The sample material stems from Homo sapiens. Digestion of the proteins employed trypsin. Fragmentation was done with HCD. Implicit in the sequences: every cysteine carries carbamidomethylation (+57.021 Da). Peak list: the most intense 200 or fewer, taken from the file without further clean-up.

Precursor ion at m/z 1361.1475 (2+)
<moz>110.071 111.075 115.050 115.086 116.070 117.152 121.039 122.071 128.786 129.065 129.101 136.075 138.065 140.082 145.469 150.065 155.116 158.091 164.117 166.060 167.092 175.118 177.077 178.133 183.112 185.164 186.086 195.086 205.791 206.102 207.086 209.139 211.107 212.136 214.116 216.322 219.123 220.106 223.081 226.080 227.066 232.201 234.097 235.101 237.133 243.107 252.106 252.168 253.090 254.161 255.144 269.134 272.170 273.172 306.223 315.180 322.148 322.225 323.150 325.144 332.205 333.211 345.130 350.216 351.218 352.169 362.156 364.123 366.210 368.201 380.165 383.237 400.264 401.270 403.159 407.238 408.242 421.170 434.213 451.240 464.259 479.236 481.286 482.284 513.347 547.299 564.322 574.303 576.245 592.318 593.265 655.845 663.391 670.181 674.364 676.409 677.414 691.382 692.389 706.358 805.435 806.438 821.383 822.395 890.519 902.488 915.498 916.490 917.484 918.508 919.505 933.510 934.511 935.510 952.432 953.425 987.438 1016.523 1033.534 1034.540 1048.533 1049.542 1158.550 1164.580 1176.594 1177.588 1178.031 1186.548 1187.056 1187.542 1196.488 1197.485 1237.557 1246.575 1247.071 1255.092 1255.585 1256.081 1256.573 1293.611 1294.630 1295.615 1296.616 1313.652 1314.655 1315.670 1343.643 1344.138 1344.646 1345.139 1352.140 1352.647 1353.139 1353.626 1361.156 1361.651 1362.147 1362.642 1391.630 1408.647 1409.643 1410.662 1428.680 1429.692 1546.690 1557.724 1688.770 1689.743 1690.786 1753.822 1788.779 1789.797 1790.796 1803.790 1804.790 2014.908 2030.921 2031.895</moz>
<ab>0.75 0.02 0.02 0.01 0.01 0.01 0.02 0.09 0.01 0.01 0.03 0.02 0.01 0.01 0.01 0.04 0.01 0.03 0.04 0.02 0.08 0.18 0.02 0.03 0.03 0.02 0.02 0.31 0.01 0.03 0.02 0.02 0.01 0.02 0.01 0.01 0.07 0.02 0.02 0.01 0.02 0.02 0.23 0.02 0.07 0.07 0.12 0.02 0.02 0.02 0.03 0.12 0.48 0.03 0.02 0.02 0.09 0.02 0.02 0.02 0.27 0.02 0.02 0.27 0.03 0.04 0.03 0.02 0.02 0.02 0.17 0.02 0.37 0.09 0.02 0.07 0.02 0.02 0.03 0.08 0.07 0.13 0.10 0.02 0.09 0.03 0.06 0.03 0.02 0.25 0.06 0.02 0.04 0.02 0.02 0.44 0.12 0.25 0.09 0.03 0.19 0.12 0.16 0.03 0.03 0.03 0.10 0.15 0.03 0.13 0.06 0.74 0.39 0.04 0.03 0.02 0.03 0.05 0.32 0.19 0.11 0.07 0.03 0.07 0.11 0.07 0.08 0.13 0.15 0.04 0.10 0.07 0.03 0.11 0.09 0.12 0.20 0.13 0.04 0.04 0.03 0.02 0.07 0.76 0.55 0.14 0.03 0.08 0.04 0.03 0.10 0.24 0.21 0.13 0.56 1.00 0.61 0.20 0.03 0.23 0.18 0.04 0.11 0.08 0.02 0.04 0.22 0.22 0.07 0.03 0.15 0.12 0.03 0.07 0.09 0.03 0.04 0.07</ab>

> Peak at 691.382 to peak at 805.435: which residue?
Delta = 114.053; match: asparagine (N) (residue mass 114.043).

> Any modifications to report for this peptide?
The answer is no.

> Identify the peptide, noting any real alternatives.
LVHGGQVNLDMEDHQDQEYIKPR
Match confidence: 0.99

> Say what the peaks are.
immonium H at 110.071 | immonium H 13C at 111.075 | internal GG at 115.050 | immonium Y at 136.075 | y1-NH3 at 158.091 | internal HG-CO at 167.092 | y1 at 175.118 | a2 at 185.164 | internal GQ at 186.086 | internal HG at 195.086 | internal VH-CO at 209.139 | internal VN at 214.116 | internal VH at 237.133 | internal GGQ at 243.107 | internal HGG at 252.106 | internal DH at 253.090 | y2-H2O at 254.161 | y2-NH3 at 255.144 | y2 at 272.170 | y2 13C at 273.172 | a3 at 322.225 | b3-H2O at 332.205 | b3-H2O 13C at 333.211 | b3 at 350.216 | b3 13C at 351.218 | internal HGGQ at 380.165 | y3-NH3 at 383.237 | y3 at 400.264 | y3 13C at 401.270 | internal QEY-H2O at 403.159 | b4 at 407.238 | b4 13C at 408.242 | internal QEY at 421.170 | b5 at 464.259 | y4 at 513.347 | a6 at 564.322 | b6-H2O at 574.303 | b6 at 592.318 | a7 at 663.391 | b7-NH3 at 674.364 | y5 at 676.409 | y5 13C at 677.414 | b7 at 691.382 | b7 13C at 692.389 | b8 at 805.435 | b8 13C at 806.438 | a9 at 890.519 | y7-H2O at 915.498 | y7-NH3 at 916.490 | b9 at 918.508 | b9 13C at 919.505 | y7 at 933.510 | y7 13C at 934.511 | y7 13C2 at 935.510 | b10-NH3 at 1016.523 | b10 at 1033.534 | b10 13C at 1034.540 | y8 at 1048.533 | y8 13C at 1049.542 | b11 at 1164.580 | y9 at 1176.594 | y9 13C at 1177.588 | y20-NH3++ at 1178.031 | y20++ at 1186.548 | y20++ 13C at 1187.056 | y21-NH3++ at 1246.575 | y21-NH3++ 13C at 1247.071 | b12 at 1293.611 | y22-H2O++ at 1295.615 | y10-NH3 at 1296.616 | y10 at 1313.652 | y10 13C at 1314.655 | p-H2O++ at 1352.140 | p-NH3++ at 1352.647 | p-NH3++ 13C at 1353.139 | p++ at 1361.156 | p++ 13C at 1361.651 | p++ 13C2 at 1362.147 | p++ 13C3 at 1362.642 | b13-NH3 at 1391.630 | b13 at 1408.647 | b13 13C at 1409.643 | y11 at 1428.680 | y11 13C at 1429.692 | y12 at 1557.724 | y13 at 1688.770 | b16 at 1788.779 | b16 13C at 1789.797 | b16 13C2 at 1790.796 | y14 at 1803.790 | y14 13C at 1804.790 | y16 at 2030.921

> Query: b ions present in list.
b3, b4, b5, b6, b7, b8, b9, b10, b11, b12, b13 and b16.

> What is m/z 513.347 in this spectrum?
m/z 513.347: y4, the last 4 residues (IKPR), charge 1+.